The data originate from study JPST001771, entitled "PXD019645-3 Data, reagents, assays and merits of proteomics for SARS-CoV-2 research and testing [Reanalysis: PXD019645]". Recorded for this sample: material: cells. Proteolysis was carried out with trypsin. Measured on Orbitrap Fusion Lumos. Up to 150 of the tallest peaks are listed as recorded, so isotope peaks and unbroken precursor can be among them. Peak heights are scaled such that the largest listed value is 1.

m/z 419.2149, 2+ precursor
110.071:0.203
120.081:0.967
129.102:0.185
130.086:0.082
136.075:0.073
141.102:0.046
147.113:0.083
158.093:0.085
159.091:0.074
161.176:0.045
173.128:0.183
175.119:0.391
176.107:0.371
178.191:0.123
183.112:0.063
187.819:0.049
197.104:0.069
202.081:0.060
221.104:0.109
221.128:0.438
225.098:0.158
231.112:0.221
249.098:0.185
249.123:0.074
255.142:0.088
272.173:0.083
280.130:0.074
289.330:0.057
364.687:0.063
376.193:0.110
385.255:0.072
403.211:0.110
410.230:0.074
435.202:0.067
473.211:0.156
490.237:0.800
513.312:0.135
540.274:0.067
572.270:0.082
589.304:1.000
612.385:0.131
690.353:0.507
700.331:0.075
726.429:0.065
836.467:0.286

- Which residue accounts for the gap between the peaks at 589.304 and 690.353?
  The interval measures 101.049 and matches threonine (T), residue mass 101.048.

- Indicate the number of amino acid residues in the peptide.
  7 residues.

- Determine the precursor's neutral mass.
  Neutral mass: 836.415 Da; formula: (m/z − 1.00728) × 2.

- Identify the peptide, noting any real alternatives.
  FTVNSNR
Confidence: 98%

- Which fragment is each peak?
  y5 = 589.304, imm(F) = 120.081, y4 = 490.237, y6 = 690.353, a2 = 221.128, y1 = 175.119, b2-H2O = 231.112, y4-NH3 = 473.211, y3 = 376.193, y1-NH3 = 158.093, b2 = 249.123, NS internal = 202.081

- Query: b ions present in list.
  b2.